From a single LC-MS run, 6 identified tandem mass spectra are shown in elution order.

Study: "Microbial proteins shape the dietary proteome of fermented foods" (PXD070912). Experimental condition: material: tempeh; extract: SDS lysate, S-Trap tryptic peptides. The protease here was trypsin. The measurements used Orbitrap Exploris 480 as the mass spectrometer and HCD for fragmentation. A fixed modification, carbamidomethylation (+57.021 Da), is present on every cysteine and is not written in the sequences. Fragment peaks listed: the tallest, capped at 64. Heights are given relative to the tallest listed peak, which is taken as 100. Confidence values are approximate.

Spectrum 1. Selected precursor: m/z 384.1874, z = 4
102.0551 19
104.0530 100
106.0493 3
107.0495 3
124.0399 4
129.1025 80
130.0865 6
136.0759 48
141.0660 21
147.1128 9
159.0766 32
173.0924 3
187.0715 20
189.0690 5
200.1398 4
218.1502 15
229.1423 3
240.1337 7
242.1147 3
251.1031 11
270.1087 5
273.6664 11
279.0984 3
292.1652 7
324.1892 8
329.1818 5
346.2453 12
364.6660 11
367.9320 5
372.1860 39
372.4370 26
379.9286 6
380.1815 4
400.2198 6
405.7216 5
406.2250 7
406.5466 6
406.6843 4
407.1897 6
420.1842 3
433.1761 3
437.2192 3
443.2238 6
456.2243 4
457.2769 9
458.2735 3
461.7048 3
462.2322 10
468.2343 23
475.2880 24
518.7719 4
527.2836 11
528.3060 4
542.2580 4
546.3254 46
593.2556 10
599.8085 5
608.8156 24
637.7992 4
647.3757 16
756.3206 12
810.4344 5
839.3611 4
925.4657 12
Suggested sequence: MGEYKDYTAEKAK, 0.99
Precursor mass error: +1.6 ppm | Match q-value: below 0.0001 | Measured neutral mass: 1532.720 Da
Peak annotations:
102.0551 19 immonium E
104.0530 100 immonium M
106.0493 3 ?
107.0495 3 ?
124.0399 4 ?
129.1025 80 y(1)-H2O
130.0865 6 y(1)-NH3
136.0759 48 immonium Y
141.0660 21 ?
147.1128 9 y(1)
159.0766 32 internal-GE-CO
173.0924 3 internal-TA
187.0715 20 internal-GE
189.0690 5 b(2)
200.1398 4 y(2)-H2O
218.1502 15 y(2)
229.1423 3 y(4)-H2O²⁺
240.1337 7 ?
242.1147 3 ?
251.1031 11 internal-DY-CO
270.1087 5 ?
273.6664 11 y(5)²⁺
279.0984 3 internal-DY
292.1652 7 internal-YK
324.1892 8 y(6)²⁺
329.1818 5 internal-AEK
346.2453 12 y(3)
364.6660 11 ?
367.9320 5 ?
372.1860 39 ?
372.4370 26 ?
379.9286 6 precursor-NH3⁴⁺
380.1815 4 precursor-NH3⁴⁺ isotope
400.2198 6 internal-AEKA
405.7216 5 y(7)²⁺
406.2250 7 ?
406.5466 6 ?
406.6843 4 ?
407.1897 6 internal-YKD
420.1842 3 ?
433.1761 3 ?
437.2192 3 ?
443.2238 6 ?
456.2243 4 ?
457.2769 9 y(4)-H2O
458.2735 3 ?
461.7048 3 ?
462.2322 10 ?
468.2343 23 y(12)³⁺
475.2880 24 y(4)
518.7719 4 y(9)-NH3²⁺
527.2836 11 y(9)²⁺
528.3060 4 ?
542.2580 4 ?
546.3254 46 y(5)
593.2556 10 ?
599.8085 5 y(10)-H2O²⁺
608.8156 24 y(10)²⁺
637.7992 4 ?
647.3757 16 y(6)
756.3206 12 ?
810.4344 5 y(7)
839.3611 4 ?
925.4657 12 y(8)

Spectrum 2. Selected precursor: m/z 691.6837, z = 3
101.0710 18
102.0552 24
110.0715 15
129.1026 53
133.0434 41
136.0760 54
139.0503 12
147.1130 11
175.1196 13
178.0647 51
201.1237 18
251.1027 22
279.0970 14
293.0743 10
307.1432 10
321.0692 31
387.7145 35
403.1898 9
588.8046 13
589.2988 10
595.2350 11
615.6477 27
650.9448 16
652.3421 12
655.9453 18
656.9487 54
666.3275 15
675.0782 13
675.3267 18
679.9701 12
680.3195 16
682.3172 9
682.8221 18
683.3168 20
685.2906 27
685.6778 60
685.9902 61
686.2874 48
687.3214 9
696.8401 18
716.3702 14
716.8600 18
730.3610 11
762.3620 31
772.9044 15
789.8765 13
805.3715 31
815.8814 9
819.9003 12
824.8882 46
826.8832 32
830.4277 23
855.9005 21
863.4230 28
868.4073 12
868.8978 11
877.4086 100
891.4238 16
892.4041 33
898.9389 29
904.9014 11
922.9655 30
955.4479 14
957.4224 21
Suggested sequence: EVGQDIQSKAQDTREAAAR, 0.90
Precursor mass error: +2.2 ppm | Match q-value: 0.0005 | Measured neutral mass: 2072.029 Da
Peak annotations:
101.0710 18 immonium Q
102.0552 24 a(1)
110.0715 15 ?
129.1026 53 ?
133.0434 41 ?
136.0760 54 ?
139.0503 12 ?
147.1130 11 ?
175.1196 13 y(1)
178.0647 51 ?
201.1237 18 a(2)
251.1027 22 ?
279.0970 14 ?
293.0743 10 ?
307.1432 10 ?
321.0692 31 ?
387.7145 35 y(7)²⁺
403.1898 9 ?
588.8046 13 ?
589.2988 10 ?
595.2350 11 ?
615.6477 27 y(17)³⁺
650.9448 16 ?
652.3421 12 y(12)²⁺
655.9453 18 ?
656.9487 54 ?
666.3275 15 ?
675.0782 13 ?
675.3267 18 ?
679.9701 12 ?
680.3195 16 ?
682.3172 9 ?
682.8221 18 ?
683.3168 20 ?
685.2906 27 ?
685.6778 60 precursor-H2O³⁺
685.9902 61 ?
686.2874 48 ?
687.3214 9 ?
696.8401 18 ?
716.3702 14 y(13)²⁺
716.8600 18 ?
730.3610 11 ?
762.3620 31 ?
772.9044 15 y(14)²⁺
789.8765 13 ?
805.3715 31 ?
815.8814 9 ?
819.9003 12 ?
824.8882 46 ?
826.8832 32 ?
830.4277 23 y(15)²⁺
855.9005 21 ?
863.4230 28 ?
868.4073 12 ?
868.8978 11 ?
877.4086 100 ?
891.4238 16 ?
892.4041 33 ?
898.9389 29 ?
904.9014 11 ?
922.9655 30 y(17)²⁺
955.4479 14 ?
957.4224 21 ?

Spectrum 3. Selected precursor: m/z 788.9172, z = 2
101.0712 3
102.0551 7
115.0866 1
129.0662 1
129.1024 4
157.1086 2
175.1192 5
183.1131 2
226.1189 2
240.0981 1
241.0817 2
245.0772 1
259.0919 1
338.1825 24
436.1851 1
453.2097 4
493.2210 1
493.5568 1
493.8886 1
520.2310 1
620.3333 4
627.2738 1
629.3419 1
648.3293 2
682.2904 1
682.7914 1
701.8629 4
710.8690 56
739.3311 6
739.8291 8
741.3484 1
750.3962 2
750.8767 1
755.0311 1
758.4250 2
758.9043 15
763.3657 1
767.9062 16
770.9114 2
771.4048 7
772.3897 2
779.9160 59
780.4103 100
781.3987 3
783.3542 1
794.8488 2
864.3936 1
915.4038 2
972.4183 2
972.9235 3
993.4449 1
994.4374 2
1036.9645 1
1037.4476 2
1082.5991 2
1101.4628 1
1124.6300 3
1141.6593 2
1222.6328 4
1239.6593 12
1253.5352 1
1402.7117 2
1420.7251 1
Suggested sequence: RSQQLQNLRDYR, 0.90
Precursor mass error: -2.0 ppm | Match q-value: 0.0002 | Measured neutral mass: 1575.820 Da
Peak annotations:
101.0712 3 immonium Q
102.0551 7 ?
115.0866 1 ?
129.0662 1 ?
129.1024 4 ?
157.1086 2 y(1)-H2O
175.1192 5 y(1)
183.1131 2 ?
226.1189 2 ?
240.0981 1 ?
241.0817 2 ?
245.0772 1 ?
259.0919 1 ?
338.1825 24 y(2)
436.1851 1 y(3)-NH3
453.2097 4 y(3)
493.2210 1 ?
493.5568 1 ?
493.8886 1 ?
520.2310 1 ?
620.3333 4 b(10)²⁺
627.2738 1 ?
629.3419 1 ?
648.3293 2 ?
682.2904 1 ?
682.7914 1 ?
701.8629 4 b(11)²⁺
710.8690 56 y(11)²⁺
739.3311 6 ?
739.8291 8 ?
741.3484 1 ?
750.3962 2 ?
750.8767 1 ?
755.0311 1 ?
758.4250 2 ?
758.9043 15 ?
763.3657 1 ?
767.9062 16 ?
770.9114 2 ?
771.4048 7 ?
772.3897 2 ?
779.9160 59 precursor-H2O²⁺
780.4103 100 precursor-NH3²⁺
781.3987 3 ?
783.3542 1 ?
794.8488 2 ?
864.3936 1 ?
915.4038 2 ?
972.4183 2 ?
972.9235 3 ?
993.4449 1 ?
994.4374 2 ?
1036.9645 1 ?
1037.4476 2 ?
1082.5991 2 ?
1101.4628 1 ?
1124.6300 3 b(9)
1141.6593 2 ?
1222.6328 4 b(10)-NH3
1239.6593 12 b(10)
1253.5352 1 ?
1402.7117 2 b(11)
1420.7251 1 y(11)

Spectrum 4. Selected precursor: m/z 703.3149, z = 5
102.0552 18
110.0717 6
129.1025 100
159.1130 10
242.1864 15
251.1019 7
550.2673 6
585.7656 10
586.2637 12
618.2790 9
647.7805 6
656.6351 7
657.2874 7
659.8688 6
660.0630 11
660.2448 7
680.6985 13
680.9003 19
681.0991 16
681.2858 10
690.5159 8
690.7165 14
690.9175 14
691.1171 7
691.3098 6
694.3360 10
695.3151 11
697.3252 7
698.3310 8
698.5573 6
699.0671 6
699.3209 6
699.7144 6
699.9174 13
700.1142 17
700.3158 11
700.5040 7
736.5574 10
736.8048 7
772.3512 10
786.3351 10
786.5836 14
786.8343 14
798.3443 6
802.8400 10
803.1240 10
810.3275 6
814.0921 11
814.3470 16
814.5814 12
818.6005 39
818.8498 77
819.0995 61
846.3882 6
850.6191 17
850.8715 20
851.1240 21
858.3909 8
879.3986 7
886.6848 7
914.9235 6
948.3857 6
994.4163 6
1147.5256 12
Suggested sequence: IKETVVGKDDDDDDDHGDGHGGLKDDDVVEM[+15.9949]R, 0.90
Precursor mass error: +2.8 ppm | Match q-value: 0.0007 | Measured neutral mass: 3511.538 Da
Peak annotations:
102.0552 18 immonium E
110.0717 6 immonium H
129.1025 100 ?
159.1130 10 ?
242.1864 15 b(2)
251.1019 7 ?
550.2673 6 y(4)
585.7656 10 ?
586.2637 12 ?
618.2790 9 y(17)³⁺
647.7805 6 ?
656.6351 7 ?
657.2874 7 b(18)³⁺
659.8688 6 ?
660.0630 11 ?
660.2448 7 ?
680.6985 13 y(31)⁵⁺
680.9003 19 y(31)⁵⁺ isotope
681.0991 16 y(31)⁵⁺ 2nd isotope
681.2858 10 ?
690.5159 8 precursor-CH4SO⁵⁺
690.7165 14 precursor-CH4SO⁵⁺ isotope
690.9175 14 precursor-CH4SO⁵⁺ 2nd isotope
691.1171 7 precursor-CH4SO⁵⁺ 3rd isotope
691.3098 6 ?
694.3360 10 ?
695.3151 11 ?
697.3252 7 ?
698.3310 8 ?
698.5573 6 ?
699.0671 6 ?
699.3209 6 ?
699.7144 6 precursor-H2O⁵⁺
699.9174 13 precursor-NH3⁵⁺
700.1142 17 precursor-NH3⁵⁺ isotope
700.3158 11 precursor-NH3⁵⁺ 2nd isotope
700.5040 7 ?
736.5574 10 ?
736.8048 7 ?
772.3512 10 y(14)²⁺
786.3351 10 ?
786.5836 14 ?
786.8343 14 ?
798.3443 6 ?
802.8400 10 ?
803.1240 10 ?
810.3275 6 ?
814.0921 11 ?
814.3470 16 ?
814.5814 12 ?
818.6005 39 ?
818.8498 77 ?
819.0995 61 ?
846.3882 6 ?
850.6191 17 ?
850.8715 20 ?
851.1240 21 ?
858.3909 8 y(16)²⁺
879.3986 7 y(7)
886.6848 7 y(24)³⁺
914.9235 6 ?
948.3857 6 y(26)³⁺
994.4163 6 y(8)
1147.5256 12 ?

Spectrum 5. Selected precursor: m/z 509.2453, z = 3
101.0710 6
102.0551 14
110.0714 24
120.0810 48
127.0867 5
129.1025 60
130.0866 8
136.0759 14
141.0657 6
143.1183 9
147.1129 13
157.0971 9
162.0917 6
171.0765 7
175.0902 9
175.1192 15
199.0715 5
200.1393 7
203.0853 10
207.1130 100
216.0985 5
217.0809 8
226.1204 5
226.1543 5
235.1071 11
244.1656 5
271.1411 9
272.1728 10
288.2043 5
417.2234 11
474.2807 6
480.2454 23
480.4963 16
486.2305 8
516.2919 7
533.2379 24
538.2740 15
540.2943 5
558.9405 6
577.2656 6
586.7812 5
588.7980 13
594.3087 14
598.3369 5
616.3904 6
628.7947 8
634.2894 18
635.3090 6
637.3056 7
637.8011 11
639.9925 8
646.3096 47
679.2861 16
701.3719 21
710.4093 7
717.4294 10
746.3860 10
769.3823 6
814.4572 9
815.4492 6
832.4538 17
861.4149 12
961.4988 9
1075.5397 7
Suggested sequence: SFSEENGETEKLR, 0.90
Precursor mass error: +5.5 ppm | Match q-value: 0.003 | Measured neutral mass: 1524.714 Da
Peak annotations:
101.0710 6 ?
102.0551 14 immonium E
110.0714 24 ?
120.0810 48 immonium F
127.0867 5 ?
129.1025 60 ?
130.0866 8 ?
136.0759 14 ?
141.0657 6 ?
143.1183 9 ?
147.1129 13 ?
157.0971 9 ?
162.0917 6 ?
171.0765 7 ?
175.0902 9 ?
175.1192 15 y(1)
199.0715 5 ?
200.1393 7 y(3)-NH3²⁺
203.0853 10 ?
207.1130 100 a(2)
216.0985 5 ?
217.0809 8 ?
226.1204 5 ?
226.1543 5 ?
235.1071 11 b(2)
244.1656 5 ?
271.1411 9 ?
272.1728 10 ?
288.2043 5 y(2)
417.2234 11 ?
474.2807 6 ?
480.2454 23 ?
480.4963 16 ?
486.2305 8 ?
516.2919 7 ?
533.2379 24 ?
538.2740 15 y(9)²⁺
540.2943 5 ?
558.9405 6 ?
577.2656 6 ?
586.7812 5 ?
588.7980 13 ?
594.3087 14 ?
598.3369 5 ?
616.3904 6 ?
628.7947 8 ?
634.2894 18 ?
635.3090 6 ?
637.3056 7 y(11)-H2O²⁺
637.8011 11 y(11)-NH3²⁺
639.9925 8 ?
646.3096 47 y(11)²⁺
679.2861 16 ?
701.3719 21 ?
710.4093 7 ?
717.4294 10 ?
746.3860 10 ?
769.3823 6 ?
814.4572 9 ?
815.4492 6 ?
832.4538 17 y(7)
861.4149 12 ?
961.4988 9 ?
1075.5397 7 y(9)

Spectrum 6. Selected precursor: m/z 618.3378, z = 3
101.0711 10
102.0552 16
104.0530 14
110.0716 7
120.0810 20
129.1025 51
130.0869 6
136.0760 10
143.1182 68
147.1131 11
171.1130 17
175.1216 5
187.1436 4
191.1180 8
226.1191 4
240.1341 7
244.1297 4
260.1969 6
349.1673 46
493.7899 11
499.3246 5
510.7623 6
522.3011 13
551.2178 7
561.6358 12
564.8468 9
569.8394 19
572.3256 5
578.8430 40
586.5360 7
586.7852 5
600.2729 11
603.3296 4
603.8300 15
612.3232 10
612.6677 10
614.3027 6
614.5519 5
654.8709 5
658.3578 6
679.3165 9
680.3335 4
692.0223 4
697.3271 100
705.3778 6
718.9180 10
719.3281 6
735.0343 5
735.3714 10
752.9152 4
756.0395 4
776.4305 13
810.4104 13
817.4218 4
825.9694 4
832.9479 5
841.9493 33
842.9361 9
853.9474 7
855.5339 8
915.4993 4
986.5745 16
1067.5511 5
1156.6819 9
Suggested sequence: GIMDKIKEKLPGGHSDK, 0.99
Precursor mass error: +2.1 ppm | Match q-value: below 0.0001 | Measured neutral mass: 1851.992 Da
Peak annotations:
101.0711 10 ?
102.0552 16 immonium E
104.0530 14 immonium M
110.0716 7 immonium H
120.0810 20 ?
129.1025 51 y(1)-H2O
130.0869 6 y(1)-NH3
136.0760 10 ?
143.1182 68 a(2)
147.1131 11 y(1)
171.1130 17 b(2)
175.1216 5 ?
187.1436 4 ?
191.1180 8 ?
226.1191 4 ?
240.1341 7 ?
244.1297 4 y(2)-H2O
260.1969 6 ?
349.1673 46 ?
493.7899 11 ?
499.3246 5 internal-KIKE
510.7623 6 ?
522.3011 13 b(9)²⁺
551.2178 7 internal-PGGHSD
561.6358 12 y(15)³⁺
564.8468 9 ?
569.8394 19 b(10)-H2O²⁺
572.3256 5 ?
578.8430 40 b(10)²⁺
586.5360 7 ?
586.7852 5 ?
600.2729 11 y(6)
603.3296 4 ?
603.8300 15 ?
612.3232 10 ?
612.6677 10 precursor-NH3³⁺
614.3027 6 ?
614.5519 5 ?
654.8709 5 y(12)²⁺
658.3578 6 b(6)
679.3165 9 y(7)-H2O
680.3335 4 ?
692.0223 4 ?
697.3271 100 y(7)
705.3778 6 ?
718.9180 10 y(13)²⁺
719.3281 6 ?
735.0343 5 ?
735.3714 10 ?
752.9152 4 b(14)²⁺
756.0395 4 ?
776.4305 13 y(14)²⁺
810.4104 13 y(8)
817.4218 4 ?
825.9694 4 ?
832.9479 5 y(15)-H2O²⁺
841.9493 33 y(15)²⁺
842.9361 9 ?
853.9474 7 b(16)²⁺
855.5339 8 ?
915.4993 4 b(8)
986.5745 16 ?
1067.5511 5 y(10)
1156.6819 9 b(10)